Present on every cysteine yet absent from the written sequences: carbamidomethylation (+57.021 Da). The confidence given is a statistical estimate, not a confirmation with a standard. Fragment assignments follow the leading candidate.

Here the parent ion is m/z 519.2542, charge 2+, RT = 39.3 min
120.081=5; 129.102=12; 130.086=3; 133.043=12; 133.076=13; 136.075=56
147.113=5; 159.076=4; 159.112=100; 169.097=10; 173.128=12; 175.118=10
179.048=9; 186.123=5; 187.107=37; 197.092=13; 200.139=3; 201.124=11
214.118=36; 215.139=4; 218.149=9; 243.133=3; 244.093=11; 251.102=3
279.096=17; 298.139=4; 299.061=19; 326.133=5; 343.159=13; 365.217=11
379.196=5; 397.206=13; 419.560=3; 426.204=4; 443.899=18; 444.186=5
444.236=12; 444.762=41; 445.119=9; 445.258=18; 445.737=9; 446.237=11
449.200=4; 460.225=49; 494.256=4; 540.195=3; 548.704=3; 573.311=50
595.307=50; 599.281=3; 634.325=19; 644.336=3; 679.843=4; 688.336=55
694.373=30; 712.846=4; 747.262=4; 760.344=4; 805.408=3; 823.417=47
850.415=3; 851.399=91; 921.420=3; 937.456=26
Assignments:
  136.075 Y immonium
  159.112 a2
  169.097 b2-H2O
  175.118 y1
  187.107 b2
  251.102 int(YD-CO)
  279.096 int(YD)
  426.204 y7^2
  449.200 int(YDLG)
  460.225 y4
  573.311 y5
  688.336 y6
  851.399 y7
Proposed peptide: SVYDLGNNR [near certain]
PTMs: none; Calculated monoisotopic mass: 1036.4938 Da; Error: +0.1 ppm; Explained intensity: 45%; Cleavages seen: 5 of 8; From protein: Gastricsin (PGC, P20142); Residues: 373-381; Observed mass: 1036.494 Da; Cleavage: one end was not made by the enzyme

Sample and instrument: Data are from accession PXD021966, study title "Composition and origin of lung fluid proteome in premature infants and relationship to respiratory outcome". The specimen is from Homo sapiens. Recorded for this sample: material: tracheal aspirate; clinical group: intubated premature infant with lung injury. Protease: trypsin. Peptides were fragmented with HCD and the spectra were recorded on Q Exactive.